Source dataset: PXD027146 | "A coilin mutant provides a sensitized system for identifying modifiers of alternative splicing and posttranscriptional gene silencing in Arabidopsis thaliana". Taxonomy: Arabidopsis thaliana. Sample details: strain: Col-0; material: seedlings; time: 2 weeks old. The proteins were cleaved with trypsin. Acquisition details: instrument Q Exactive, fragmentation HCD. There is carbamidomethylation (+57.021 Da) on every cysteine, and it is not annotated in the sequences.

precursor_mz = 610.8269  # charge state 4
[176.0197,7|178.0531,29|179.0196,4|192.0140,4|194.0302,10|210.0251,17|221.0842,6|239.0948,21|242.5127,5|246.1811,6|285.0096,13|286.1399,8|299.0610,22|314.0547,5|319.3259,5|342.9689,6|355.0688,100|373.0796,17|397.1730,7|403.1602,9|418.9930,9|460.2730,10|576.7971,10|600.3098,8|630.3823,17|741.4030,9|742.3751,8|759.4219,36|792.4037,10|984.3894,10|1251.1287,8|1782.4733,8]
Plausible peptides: {"TDWLDGKHVVFGQVVEGLDVVK": "90%"}
Mods: none | Molecular formula: C112H174N28O33 | Calculated monoisotopic mass: 2439.2798 Da | Precursor error: -0.5 ppm | Bonds covered: 6 of 21 | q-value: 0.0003
Interpreted peaks:
y7	759.4219
y6	630.3823
y4	460.2730
y7-H2O	741.4030
b3	403.1602
b13^2	742.3751
internal LDG	286.1399
y2	246.1811